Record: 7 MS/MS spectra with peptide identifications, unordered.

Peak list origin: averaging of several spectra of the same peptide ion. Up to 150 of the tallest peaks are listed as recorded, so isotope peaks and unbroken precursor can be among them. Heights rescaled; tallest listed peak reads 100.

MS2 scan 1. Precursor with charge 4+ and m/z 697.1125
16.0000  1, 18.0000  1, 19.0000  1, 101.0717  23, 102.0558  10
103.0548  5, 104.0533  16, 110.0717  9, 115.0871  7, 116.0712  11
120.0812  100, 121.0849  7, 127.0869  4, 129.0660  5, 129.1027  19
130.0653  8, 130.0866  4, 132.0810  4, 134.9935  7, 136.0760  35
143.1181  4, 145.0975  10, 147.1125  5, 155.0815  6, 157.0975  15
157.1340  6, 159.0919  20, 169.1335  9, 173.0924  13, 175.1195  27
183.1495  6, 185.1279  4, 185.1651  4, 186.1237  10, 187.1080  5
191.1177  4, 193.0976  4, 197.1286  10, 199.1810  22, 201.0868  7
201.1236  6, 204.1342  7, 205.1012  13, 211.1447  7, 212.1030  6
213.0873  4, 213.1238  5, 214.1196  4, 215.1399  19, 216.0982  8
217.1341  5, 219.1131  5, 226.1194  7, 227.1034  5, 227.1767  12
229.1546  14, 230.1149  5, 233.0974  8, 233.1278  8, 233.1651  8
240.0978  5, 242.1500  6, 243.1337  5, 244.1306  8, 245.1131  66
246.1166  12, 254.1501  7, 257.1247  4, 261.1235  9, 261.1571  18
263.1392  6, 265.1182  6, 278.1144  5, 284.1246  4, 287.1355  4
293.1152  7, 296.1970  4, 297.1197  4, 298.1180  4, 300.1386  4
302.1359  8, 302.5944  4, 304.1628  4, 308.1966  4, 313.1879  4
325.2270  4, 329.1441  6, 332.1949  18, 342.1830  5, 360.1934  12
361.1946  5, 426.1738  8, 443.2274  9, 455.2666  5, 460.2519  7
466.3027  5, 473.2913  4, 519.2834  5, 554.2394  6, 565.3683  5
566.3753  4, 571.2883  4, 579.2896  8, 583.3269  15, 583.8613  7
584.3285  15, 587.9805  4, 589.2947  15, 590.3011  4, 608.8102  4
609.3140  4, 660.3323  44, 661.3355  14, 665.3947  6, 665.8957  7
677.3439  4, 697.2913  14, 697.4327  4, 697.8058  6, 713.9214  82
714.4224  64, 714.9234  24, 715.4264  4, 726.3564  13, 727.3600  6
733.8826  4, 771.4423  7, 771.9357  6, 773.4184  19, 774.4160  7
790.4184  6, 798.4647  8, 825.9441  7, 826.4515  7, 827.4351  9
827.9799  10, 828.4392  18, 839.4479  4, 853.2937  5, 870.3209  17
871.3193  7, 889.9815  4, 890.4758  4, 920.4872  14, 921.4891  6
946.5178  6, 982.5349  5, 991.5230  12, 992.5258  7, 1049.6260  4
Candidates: {"TMYNFNFNVLDPYIVRPVAVAWR": "probable, 90%"}
Intensity explained: 30%; Taxon: Escherichia coli
Ions assigned:
mz,ion
104.0533,immonium M
120.0812,immonium F
121.0849,immonium F isotope
136.0760,immonium Y
159.0919,immonium W
175.1195,y1
205.1012,a2
233.0974,b2
242.1500,int AVA
583.8613,y10++
665.3947,y11++
665.8957,y11++ isotope
713.9214,y12++
714.4224,y12++ isotope
714.9234,y12++ 2nd isotope
715.4264,y12++ 3rd isotope
771.4423,y13++
771.9357,y13++ isotope
798.4647,y7
827.9799,y14++

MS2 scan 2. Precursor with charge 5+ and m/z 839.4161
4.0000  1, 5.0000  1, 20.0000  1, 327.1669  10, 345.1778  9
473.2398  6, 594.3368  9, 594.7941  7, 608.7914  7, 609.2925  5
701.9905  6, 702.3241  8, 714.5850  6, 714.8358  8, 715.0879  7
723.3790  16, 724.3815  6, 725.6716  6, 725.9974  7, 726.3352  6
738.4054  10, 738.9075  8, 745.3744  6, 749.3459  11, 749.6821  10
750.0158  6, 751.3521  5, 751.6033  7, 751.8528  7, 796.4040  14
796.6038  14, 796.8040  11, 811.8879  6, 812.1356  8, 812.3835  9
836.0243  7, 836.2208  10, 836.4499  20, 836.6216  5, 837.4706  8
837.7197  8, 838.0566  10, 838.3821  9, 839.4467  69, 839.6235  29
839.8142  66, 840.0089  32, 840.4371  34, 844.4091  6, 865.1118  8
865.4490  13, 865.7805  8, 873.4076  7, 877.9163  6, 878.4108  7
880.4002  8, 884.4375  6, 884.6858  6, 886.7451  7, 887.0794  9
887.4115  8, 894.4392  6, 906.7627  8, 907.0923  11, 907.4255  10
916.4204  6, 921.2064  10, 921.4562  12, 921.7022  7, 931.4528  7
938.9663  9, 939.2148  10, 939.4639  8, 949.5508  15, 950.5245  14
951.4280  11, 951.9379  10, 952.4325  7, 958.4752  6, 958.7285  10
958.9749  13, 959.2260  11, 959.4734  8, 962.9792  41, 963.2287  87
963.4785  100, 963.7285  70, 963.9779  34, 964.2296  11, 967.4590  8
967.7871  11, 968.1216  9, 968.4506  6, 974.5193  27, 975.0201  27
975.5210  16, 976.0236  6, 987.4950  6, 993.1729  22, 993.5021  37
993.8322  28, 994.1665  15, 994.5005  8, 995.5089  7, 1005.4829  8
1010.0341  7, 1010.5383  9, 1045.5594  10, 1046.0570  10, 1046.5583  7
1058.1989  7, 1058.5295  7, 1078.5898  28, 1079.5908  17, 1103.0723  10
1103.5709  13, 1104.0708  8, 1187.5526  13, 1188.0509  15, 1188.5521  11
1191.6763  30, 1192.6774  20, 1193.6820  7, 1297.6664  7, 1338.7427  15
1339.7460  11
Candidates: {"TDKPAFSFQGHPEASPGPHDAAPLFDHFIELIEQYRK": "confident, 99%"}
Intensity explained: 36%; Taxon: Escherichia coli
Ions assigned:
mz,ion
327.1669,b3-H2O
345.1778,b3
473.2398,int PLFD
594.3368,y4
608.7914,b11++
609.2925,b11++ isotope
701.9905,b20+++
702.3241,b20+++ isotope
723.3790,y5
724.3815,y5 isotope
725.6716,b21+++
725.9974,b21+++ isotope
726.3352,b21+++ 2nd isotope
738.4054,y11++
738.9075,y11++ isotope
749.3459,b22+++
749.6821,b22+++ isotope
750.0158,b22+++ 2nd isotope
865.1118,y22+++
865.4490,y22+++ isotope
865.7805,y22+++ 2nd isotope
877.9163,b17++
878.4108,b17++ isotope
894.4392,b8
906.7627,b26+++
907.0923,b26+++ isotope
907.4255,b26+++ 2nd isotope
949.5508,y7
974.5193,y15++
975.0201,y15++ isotope
975.5210,y15++ 2nd isotope
976.0236,y15++ 3rd isotope
993.1729,y26+++
993.5021,y26+++ isotope
993.8322,y26+++ 2nd isotope
994.1665,y26+++ 3rd isotope
1010.0341,y16++
1010.5383,y16++ isotope
1045.5594,y17++
1046.0570,y17++ isotope
1046.5583,y17++ 2nd isotope
1078.5898,y8
1079.5908,y8 isotope
1103.0723,y18++
1103.5709,y18++ isotope
1104.0708,y18++ 2nd isotope
1191.6763,y9
1192.6774,y9 isotope
1193.6820,y9 2nd isotope
1338.7427,y10
1339.7460,y10 isotope

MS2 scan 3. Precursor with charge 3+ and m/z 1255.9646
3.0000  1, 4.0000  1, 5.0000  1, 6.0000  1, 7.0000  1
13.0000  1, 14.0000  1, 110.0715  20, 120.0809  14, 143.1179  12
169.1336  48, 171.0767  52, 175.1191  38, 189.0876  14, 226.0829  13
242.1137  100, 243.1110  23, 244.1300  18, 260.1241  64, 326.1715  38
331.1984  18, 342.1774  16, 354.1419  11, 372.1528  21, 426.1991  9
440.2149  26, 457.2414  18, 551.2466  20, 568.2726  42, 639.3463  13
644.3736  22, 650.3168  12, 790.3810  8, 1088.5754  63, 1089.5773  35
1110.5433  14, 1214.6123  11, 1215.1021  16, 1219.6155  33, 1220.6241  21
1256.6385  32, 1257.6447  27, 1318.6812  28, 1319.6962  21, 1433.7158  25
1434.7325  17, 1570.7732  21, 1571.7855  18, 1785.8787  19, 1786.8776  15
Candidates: {"TSAVPVENQVIEAPAVVFESQHDVMPAFEAGLLDR": "probable, 90%"}
Intensity explained: 76%; Taxon: Escherichia coli
Ions assigned:
mz,ion
110.0715,immonium H
120.0809,immonium F
171.0767,b2-H2O
175.1191,y1
189.0876,b2
242.1137,b3-H2O
243.1110,int NQ
260.1241,b3
326.1715,int PVE
342.1774,int NQV
354.1419,int ENQ-H2O
372.1528,int ENQ
440.2149,int PVEN
568.2726,int PVENQ
644.3736,y6
1088.5754,y10
1089.5773,y10 isotope
1214.6123,y22++
1215.1021,y22++ isotope
1219.6155,y11
1220.6241,y11 isotope
1318.6812,y12
1319.6962,y12 isotope
1433.7158,y13
1434.7325,y13 isotope
1570.7732,y14
1571.7855,y14 isotope
1785.8787,y16
1786.8776,y16 isotope

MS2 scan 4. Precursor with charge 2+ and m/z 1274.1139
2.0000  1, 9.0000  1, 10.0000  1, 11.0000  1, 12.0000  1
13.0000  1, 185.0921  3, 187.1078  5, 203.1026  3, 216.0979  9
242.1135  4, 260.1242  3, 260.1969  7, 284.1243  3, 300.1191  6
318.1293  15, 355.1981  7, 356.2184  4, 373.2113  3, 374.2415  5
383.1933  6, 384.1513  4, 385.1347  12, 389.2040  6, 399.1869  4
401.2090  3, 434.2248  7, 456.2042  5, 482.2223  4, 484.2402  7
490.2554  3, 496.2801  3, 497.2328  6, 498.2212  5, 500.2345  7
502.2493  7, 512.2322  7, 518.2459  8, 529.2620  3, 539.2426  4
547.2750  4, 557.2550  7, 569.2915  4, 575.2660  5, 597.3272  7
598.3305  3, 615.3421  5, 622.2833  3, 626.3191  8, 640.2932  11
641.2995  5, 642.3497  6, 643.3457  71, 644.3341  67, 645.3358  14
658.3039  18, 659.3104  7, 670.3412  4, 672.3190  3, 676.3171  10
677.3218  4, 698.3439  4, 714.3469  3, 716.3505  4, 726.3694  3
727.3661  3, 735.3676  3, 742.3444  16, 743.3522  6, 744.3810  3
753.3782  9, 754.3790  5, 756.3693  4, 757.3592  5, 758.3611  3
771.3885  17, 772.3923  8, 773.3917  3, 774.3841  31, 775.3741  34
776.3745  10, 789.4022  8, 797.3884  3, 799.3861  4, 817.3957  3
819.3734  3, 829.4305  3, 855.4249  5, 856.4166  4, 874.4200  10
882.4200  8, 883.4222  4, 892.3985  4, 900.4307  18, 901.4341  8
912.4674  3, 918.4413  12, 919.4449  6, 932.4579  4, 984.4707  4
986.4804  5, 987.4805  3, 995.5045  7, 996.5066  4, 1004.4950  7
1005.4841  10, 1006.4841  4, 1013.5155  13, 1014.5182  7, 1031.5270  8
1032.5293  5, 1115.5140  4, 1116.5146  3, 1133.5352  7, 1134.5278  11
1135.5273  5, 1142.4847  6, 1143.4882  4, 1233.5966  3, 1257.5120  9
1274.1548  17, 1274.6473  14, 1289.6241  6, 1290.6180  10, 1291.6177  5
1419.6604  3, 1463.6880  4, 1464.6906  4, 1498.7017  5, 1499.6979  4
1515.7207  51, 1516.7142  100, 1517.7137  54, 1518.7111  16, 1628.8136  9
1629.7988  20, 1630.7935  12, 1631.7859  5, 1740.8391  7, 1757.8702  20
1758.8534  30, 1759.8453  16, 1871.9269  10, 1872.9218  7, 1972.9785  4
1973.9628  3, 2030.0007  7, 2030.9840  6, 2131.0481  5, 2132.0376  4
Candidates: {"TTDVTGTIELPEGVEMVMPGDN(deam)IK": "confident, 99%"}
Intensity explained: 59%
Ions assigned:
mz,ion
185.0921,b2-H2O
203.1026,b2
242.1135,int TGT-H2O
260.1242,int TGT
260.1969,y2
284.1243,int PEG
300.1191,b3-H2O
318.1293,b3
356.2184,int IEL
373.2113,int TGTI
383.1933,int PEGV
385.1347,int PGDN(deam)
399.1869,b4-H2O
401.2090,int GTIE
490.2554,y4
498.2212,int PGDN(deam)I
500.2345,b5-H2O
512.2322,int PEGVE
518.2459,b5
529.2620,y5-H2O
547.2750,y5
557.2550,b6-H2O
575.2660,b6
626.3191,y6-H2O
644.3341,y6
645.3358,y6 isotope
658.3039,b7-H2O
659.3104,b7-H2O isotope
676.3171,b7
677.3218,b7 isotope
757.3592,y7-H2O
758.3611,y7-H2O isotope
771.3885,b8-H2O
772.3923,b8-H2O isotope
773.3917,b8-H2O 2nd isotope
775.3741,y7
776.3745,y7 isotope
789.4022,b8
856.4166,y8-H2O
900.4307,b9-H2O
901.4341,b9-H2O isotope
918.4413,b9
919.4449,b9 isotope
1005.4841,y9
1006.4841,y9 isotope
1013.5155,b10-H2O
1014.5182,b10-H2O isotope
1031.5270,b10
1032.5293,b10 isotope
1134.5278,y10
1135.5273,y10 isotope
1233.5966,y11
1290.6180,y12
1291.6177,y12 isotope
1419.6604,y13
1498.7017,y14-H2O
1499.6979,y14-H2O isotope
1516.7142,y14
1517.7137,y14 isotope
1518.7111,y14 2nd isotope
1629.7988,y15
1630.7935,y15 isotope
1631.7859,y15 2nd isotope
1740.8391,y16-H2O
1758.8534,y16
1759.8453,y16 isotope
1871.9269,y17
1872.9218,y17 isotope
1972.9785,y18
1973.9628,y18 isotope
2030.0007,y19
2030.9840,y19 isotope
2131.0481,y20
2132.0376,y20 isotope

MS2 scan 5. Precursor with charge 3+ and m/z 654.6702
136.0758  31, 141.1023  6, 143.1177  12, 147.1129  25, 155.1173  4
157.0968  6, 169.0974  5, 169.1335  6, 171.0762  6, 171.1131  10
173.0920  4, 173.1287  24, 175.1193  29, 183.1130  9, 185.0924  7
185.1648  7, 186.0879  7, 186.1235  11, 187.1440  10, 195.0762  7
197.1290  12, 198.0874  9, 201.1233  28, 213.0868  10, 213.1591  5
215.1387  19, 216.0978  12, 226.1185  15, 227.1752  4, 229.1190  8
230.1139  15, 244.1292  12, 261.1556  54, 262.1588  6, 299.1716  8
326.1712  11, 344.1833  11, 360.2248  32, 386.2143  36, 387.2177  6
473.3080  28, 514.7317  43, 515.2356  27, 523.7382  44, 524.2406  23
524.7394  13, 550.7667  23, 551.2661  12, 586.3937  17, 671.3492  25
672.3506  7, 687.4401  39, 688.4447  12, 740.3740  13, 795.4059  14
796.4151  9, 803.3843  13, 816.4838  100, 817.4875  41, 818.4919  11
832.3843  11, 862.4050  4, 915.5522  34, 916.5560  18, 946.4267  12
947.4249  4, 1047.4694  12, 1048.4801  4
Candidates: {"TQRPSTC(cam)N(deam)TVETLLVNK": "confident, 99%"}
Intensity explained: 61%; Taxon: Escherichia coli
Ions assigned:
mz,ion
147.1129,y1
157.0968,int PS-CO
173.1287,int TV-CO
183.1130,int TV-H2O
185.0924,int PS
185.1648,int LV-CO
187.1440,int TL-CO
197.1290,int TL-H2O
201.1233,int TV
213.0868,b2-NH3
213.1591,int LV
215.1387,int TL
227.1752,int LL
229.1190,int VE
230.1139,b2
244.1292,y2-NH3
261.1556,y2
262.1588,y2 isotope
326.1712,int ETL-H2O
344.1833,int ETL
360.2248,y3
386.2143,b3
387.2177,b3 isotope
473.3080,y4
586.3937,y5
671.3492,b6
672.3506,b6 isotope
687.4401,y6
688.4447,y6 isotope
740.3740,y13++
816.4838,y7
817.4875,y7 isotope
818.4919,y7 2nd isotope
915.5522,y8
916.5560,y8 isotope

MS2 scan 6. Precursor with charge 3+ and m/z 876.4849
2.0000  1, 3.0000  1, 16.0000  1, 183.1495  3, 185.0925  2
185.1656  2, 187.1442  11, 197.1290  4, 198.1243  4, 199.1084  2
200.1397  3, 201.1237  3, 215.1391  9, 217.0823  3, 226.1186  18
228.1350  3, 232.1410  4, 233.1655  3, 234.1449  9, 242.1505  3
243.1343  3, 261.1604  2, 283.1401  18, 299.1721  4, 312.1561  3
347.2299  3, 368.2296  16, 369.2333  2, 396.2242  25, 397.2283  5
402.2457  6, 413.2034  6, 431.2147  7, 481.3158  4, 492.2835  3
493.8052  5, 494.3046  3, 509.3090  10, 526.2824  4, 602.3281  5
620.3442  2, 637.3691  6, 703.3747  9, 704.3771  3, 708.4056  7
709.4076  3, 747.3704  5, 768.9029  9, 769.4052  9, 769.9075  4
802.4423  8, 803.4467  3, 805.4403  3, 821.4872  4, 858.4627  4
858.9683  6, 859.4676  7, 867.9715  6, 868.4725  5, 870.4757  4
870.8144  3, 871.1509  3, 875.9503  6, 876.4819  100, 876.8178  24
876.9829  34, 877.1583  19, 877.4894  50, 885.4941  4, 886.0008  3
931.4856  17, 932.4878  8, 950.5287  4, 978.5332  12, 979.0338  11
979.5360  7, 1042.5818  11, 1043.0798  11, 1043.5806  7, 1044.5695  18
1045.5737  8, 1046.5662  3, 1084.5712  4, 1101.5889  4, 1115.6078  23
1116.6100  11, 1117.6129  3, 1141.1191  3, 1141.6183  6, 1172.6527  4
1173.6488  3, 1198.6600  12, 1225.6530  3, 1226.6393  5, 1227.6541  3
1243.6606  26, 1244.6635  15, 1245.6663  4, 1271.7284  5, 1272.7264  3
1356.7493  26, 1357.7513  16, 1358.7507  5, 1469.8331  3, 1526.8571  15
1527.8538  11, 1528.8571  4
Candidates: {"TLDTIKGEGWAAIVADLRGEALLSK": "confident, 99%"}
Intensity explained: 42%; Taxon: Escherichia coli
Ions assigned:
mz,ion
187.1442,a2
197.1290,b2-H2O
201.1237,int LS
215.1391,b2
217.0823,int DT
234.1449,y2
312.1561,b3-H2O
347.2299,y3
413.2034,b4-H2O
431.2147,b4
493.8052,y9++
494.3046,y9++ isotope
526.2824,b5-H2O
858.4627,b8
870.4757,prec-H2O+++
870.8144,prec-H2O+++ isotope
871.1509,prec-H2O+++ 2nd isotope
876.4819,prec+++
876.8178,prec+++ isotope
877.1583,prec+++ 2nd isotope
877.4894,prec+++ 3rd isotope
885.4941,y17++
886.0008,y17++ isotope
978.5332,y19++
979.0338,y19++ isotope
979.5360,y19++ 2nd isotope
1042.5818,y20++
1043.0798,y20++ isotope
1043.5806,y20++ 2nd isotope
1084.5712,b21++
1141.1191,b22++
1141.6183,b22++ isotope
1172.6527,y11
1173.6488,y11 isotope
1198.6600,y23-NH3++
1271.7284,y12
1272.7264,y12 isotope

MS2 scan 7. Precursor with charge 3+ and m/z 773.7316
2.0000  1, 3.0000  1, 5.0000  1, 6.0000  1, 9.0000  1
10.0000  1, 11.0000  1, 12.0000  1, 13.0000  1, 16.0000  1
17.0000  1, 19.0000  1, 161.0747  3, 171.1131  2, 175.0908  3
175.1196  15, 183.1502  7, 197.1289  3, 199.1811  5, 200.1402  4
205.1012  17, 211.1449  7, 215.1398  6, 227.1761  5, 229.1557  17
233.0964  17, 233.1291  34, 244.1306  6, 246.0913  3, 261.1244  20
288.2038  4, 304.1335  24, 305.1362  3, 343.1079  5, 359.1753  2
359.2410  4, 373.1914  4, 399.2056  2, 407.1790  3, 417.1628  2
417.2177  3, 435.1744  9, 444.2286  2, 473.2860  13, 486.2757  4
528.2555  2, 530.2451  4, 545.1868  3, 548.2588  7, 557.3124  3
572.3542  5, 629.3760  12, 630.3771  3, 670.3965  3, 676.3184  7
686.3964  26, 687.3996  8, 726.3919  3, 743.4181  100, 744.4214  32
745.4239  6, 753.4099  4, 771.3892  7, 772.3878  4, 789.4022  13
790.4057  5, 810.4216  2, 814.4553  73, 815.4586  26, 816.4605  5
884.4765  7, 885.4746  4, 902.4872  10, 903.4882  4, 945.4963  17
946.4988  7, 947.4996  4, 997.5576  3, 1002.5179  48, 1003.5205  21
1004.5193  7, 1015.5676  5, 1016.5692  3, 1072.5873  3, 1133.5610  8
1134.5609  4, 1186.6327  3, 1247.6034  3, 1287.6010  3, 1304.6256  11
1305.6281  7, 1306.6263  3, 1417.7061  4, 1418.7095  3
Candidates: {"TMAMIQLLLGNMGMAGGGVNALR": "confident, 99%"}
Intensity explained: 83%
Ions assigned:
mz,ion
171.1131,int LG
175.1196,y1
199.1811,int LL-CO
205.1012,a2
227.1761,int LL
233.0964,b2
246.0913,int NM
288.2038,y2
304.1335,b3
305.1362,b3 isotope
359.2410,y3
373.1914,int MIQ
407.1790,a4
417.1628,b4-H2O
435.1744,b4
444.2286,int AMIQ
473.2860,y4
486.2757,int MIQL
530.2451,b5-H2O
548.2588,b5
572.3542,y5
629.3760,y6
630.3771,y6 isotope
676.3184,b6
686.3964,y7
687.3996,y7 isotope
726.3919,y8-NH3
743.4181,y8
744.4214,y8 isotope
745.4239,y8 2nd isotope
771.3892,b7-H2O
772.3878,b7-H2O isotope
789.4022,b7
790.4057,b7 isotope
814.4553,y9
815.4586,y9 isotope
816.4605,y9 2nd isotope
884.4765,b8-H2O
885.4746,b8-H2O isotope
902.4872,b8
903.4882,b8 isotope
945.4963,y10
946.4988,y10 isotope
947.4996,y10 2nd isotope
997.5576,b9-H2O
1002.5179,y11
1003.5205,y11 isotope
1004.5193,y11 2nd isotope
1015.5676,b9
1016.5692,b9 isotope
1072.5873,b10
1133.5610,y12
1134.5609,y12 isotope
1186.6327,b11
1247.6034,y13
1287.6010,y14-NH3
1304.6256,y14
1305.6281,y14 isotope
1306.6263,y14 2nd isotope
1417.7061,y15
1418.7095,y15 isotope

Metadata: The sample is from Escherichia coli. These are HCD spectra.